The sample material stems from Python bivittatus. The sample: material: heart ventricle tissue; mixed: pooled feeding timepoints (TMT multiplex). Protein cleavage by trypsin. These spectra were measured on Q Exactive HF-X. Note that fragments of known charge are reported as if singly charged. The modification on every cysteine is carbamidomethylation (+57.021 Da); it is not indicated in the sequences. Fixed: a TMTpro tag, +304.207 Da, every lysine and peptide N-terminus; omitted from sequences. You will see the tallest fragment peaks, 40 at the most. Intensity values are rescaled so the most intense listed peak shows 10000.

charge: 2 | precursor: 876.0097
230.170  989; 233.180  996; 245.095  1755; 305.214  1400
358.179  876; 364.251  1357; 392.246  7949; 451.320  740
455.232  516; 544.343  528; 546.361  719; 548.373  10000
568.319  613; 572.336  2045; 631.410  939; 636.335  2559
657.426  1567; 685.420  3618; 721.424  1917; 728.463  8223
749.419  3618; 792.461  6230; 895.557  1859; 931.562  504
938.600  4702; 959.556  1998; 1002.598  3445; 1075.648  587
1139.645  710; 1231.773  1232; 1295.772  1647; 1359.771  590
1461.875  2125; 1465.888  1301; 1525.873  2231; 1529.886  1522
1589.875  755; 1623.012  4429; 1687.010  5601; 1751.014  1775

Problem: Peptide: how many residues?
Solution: Its length is 10 residues.

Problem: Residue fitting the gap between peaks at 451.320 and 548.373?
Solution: Gap: 97.053 | Match: proline (P) | Residue mass: 97.053

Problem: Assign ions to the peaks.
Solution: 451.320 = y1 +K, 548.373 = y2 +P, 792.461 = y4 +PM[Oxidation], 1002.598 = y6 +PL, 1359.771 = y9 +PM[Oxidation]I, 392.246 = b1 +S, 636.335 = b3 +PM[Oxidation], 749.419 = b4 +I, 959.556 = b6 +PL, 631.410 = y3-64, 728.463 = y4-64, 938.600 = y6-64, 1295.772 = y9-64, 572.336 = b3-64, 685.420 = b4-64, 895.557 = b6-64, 1139.645 = b8-64, 364.251 = a1, 721.424 = a4, 931.562 = a6, 1751.014 = precursor, 245.095 = internal PM[Oxidation], 358.179 = internal PM[Oxidation]I, 455.232 = internal PM[Oxidation]IP, 568.319 = internal PM[Oxidation]IPL, 305.214 = tag ion

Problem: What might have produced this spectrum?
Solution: SPM[Oxidation]IPLPM[Oxidation]PK
Probability correct: 0.99

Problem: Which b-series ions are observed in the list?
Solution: b1, b3, b4 and b6.